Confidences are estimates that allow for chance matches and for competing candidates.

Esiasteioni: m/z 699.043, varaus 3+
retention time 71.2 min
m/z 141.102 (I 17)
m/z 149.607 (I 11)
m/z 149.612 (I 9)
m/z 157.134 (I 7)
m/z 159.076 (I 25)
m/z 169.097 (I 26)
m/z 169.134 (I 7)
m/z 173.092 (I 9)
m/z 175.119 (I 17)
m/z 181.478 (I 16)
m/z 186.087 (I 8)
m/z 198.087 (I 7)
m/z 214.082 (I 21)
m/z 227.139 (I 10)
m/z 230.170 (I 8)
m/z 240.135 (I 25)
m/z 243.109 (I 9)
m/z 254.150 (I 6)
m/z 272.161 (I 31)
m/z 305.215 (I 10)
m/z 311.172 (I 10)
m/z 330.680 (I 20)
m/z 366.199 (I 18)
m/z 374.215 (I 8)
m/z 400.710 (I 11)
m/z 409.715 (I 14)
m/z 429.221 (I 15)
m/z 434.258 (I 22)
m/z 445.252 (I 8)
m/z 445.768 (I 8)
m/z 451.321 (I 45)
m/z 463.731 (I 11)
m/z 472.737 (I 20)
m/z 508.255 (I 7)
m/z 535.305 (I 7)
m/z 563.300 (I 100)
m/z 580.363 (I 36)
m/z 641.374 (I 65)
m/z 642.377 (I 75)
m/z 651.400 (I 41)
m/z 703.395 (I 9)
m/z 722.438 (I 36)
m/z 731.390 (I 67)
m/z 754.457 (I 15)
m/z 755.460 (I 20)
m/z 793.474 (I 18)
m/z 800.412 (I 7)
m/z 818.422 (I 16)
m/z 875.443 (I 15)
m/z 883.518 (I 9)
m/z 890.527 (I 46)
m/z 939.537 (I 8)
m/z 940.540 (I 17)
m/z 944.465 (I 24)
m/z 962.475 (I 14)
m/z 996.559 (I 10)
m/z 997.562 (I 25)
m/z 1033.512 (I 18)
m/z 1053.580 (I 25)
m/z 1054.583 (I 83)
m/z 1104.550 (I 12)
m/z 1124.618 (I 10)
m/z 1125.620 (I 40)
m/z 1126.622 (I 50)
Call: (tmtpro)-EEPASGSAATPAAAEK(tmtpro)
How sure: secure, 99%
PTMs: a TMTpro tag on the N-terminus and a TMTpro tag on K16
Elemental formula: C77[13C]14H149N19[15N]4O32
Intensity explained: 41%
Backbone bonds with an ion: 14 of 15
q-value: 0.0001
From protein: Myristoylated alanine-rich C-kinase substrate (Marcks, P26645)
Residues: 70-85
Protein's organism: Mus musculus
Neutral mass: 2094.107 Da
Marked peaks: y1 451.321 | y2 580.363 | y3 651.400 | y4 722.438 | y5 793.474 | y6 890.527 | y6++ 445.768 | b1 434.258 | b2 563.300 | b4 731.390 | b5 818.422 | b6 875.443 | b7 962.475 | b8 1033.512 | b9 1104.550 | b5-H2O 800.412 | b7-H2O 944.465 | a2 535.305 | a4 703.395 | internal PAA 240.135 | internal PAAA 311.172 | whole tag 305.215

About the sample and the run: The study covers Homo sapiens and Mus musculus. Conditions of this sample: run type: fraction series; material: hippocampus; tmt channels: wild type and Crbn knockout mice (4 each); fraction: 7. Protein digestion was performed with trypsin. Instrument: Orbitrap Eclipse (fragmentation by HCD).